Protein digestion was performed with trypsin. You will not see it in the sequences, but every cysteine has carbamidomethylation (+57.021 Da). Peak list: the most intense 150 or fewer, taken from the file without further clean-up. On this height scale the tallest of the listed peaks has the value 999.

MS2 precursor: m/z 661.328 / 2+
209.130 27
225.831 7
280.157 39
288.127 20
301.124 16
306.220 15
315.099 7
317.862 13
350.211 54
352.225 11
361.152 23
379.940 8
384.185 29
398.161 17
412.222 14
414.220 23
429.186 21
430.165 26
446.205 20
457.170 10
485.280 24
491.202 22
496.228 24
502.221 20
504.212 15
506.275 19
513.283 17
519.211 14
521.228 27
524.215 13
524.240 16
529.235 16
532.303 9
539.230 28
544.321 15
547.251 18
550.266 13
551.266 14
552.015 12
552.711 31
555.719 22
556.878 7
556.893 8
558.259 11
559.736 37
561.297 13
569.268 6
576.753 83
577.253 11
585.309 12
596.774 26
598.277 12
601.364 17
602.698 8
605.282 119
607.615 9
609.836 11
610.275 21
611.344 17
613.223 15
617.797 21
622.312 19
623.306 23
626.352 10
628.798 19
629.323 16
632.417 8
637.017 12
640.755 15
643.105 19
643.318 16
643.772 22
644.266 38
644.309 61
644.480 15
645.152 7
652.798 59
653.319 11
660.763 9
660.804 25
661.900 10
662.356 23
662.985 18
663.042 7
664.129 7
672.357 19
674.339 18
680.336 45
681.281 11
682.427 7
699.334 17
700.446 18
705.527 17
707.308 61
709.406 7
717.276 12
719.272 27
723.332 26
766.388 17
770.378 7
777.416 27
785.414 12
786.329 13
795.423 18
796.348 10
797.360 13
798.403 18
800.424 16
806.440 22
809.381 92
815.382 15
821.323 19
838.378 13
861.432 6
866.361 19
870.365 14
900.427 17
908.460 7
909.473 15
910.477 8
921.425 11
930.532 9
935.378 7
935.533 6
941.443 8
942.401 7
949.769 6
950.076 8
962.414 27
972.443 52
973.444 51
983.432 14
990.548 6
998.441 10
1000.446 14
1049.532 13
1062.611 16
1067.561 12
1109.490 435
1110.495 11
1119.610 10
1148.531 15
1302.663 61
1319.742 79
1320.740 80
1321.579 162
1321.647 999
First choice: LVHYEGVFSDR (confidence 99%)
Modifications: none
Calculated mass: 1320.6463 Da
Share of listed intensity explained: 42%
Cleavages seen: 6 of 10
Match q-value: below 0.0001
Observed mass: 1320.641 Da
Order not fixed by the main ion series: L1-V2, F8-R11
Annotated peaks:
m/z 350.211: b3
m/z 485.280: a4
m/z 513.283: b4
m/z 524.240: y4
m/z 623.306: y5
m/z 652.798: p-NH3^2
m/z 680.336: y6
m/z 699.334: b6
m/z 798.403: b7
m/z 809.381: y7
m/z 972.443: y8
m/z 973.444: y8 iso1
m/z 1109.490: y9
m/z 1110.495: y9 iso1
m/z 1321.647: p